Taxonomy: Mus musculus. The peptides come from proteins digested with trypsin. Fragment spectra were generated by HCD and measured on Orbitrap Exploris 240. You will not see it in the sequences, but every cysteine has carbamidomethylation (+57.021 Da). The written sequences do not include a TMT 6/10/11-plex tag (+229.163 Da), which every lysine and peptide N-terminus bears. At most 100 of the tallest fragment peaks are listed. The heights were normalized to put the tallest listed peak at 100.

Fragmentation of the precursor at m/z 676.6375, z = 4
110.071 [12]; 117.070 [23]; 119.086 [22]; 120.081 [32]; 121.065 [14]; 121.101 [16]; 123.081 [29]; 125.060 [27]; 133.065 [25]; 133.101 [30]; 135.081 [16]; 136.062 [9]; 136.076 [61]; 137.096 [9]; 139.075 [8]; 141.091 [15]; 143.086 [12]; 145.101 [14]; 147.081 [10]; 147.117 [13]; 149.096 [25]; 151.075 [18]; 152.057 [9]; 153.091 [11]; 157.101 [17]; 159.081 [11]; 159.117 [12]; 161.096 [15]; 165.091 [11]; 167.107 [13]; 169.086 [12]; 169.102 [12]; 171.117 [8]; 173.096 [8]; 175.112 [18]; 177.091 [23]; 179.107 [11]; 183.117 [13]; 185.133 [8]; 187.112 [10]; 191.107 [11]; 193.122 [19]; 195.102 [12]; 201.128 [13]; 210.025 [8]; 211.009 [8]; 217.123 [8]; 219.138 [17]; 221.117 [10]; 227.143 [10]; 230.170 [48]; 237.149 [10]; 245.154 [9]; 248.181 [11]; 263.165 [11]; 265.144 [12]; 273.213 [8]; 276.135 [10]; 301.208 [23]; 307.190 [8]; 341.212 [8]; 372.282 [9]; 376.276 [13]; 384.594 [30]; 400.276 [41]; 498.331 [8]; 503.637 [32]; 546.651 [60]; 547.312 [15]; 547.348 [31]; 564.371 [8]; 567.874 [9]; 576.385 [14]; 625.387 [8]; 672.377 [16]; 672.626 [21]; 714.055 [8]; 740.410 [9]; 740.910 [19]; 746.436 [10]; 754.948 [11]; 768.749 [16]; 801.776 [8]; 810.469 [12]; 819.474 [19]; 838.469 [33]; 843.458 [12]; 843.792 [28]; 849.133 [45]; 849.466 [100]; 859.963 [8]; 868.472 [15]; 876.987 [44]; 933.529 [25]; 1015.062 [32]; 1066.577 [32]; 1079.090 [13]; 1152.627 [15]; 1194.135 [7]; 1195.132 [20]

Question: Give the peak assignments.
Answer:
376.276  y1 +K
576.385  y5++
384.594  y5+++
754.948  y8++ +NQD
503.637  y8+++
819.474  y9++ +E
546.651  y9+++
876.987  y10++ +D
933.529  y11++ +I
1015.062  y12++ +Y
1079.090  y13++ +Q
1152.627  y14++ +F
768.749  y14+++
801.776  y15+++ +V
301.208  b1 +A
400.276  b2 +V
547.348  b3 +F
838.469  b5 +QY
1066.577  b7 +ID
567.874  y5-NH3++
625.387  y6-NH3++
746.436  y8-NH3++
810.469  y9-H2O++
868.472  y10-NH3++
273.213  a1
372.282  a2
672.377  parent-NH3++++
120.081  imm F
136.076  imm Y
230.170  cleaved tag
672.626  parent-NH3++++ isotope

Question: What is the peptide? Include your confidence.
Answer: AVFQYIDENQDRYVKK
Confidence: 0.99

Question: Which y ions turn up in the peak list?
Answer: y1, y5, y8, y9, y10, y11, y12, y13, y14 and y15.

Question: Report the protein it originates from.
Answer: Cytosolic non-specific dipeptidase (Cndp2, Q9D1A2), residues 6 to 21.

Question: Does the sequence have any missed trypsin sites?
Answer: Missed after R12 and K15; count 2.

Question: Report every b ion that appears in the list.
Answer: b1, b2, b3, b5 and b7.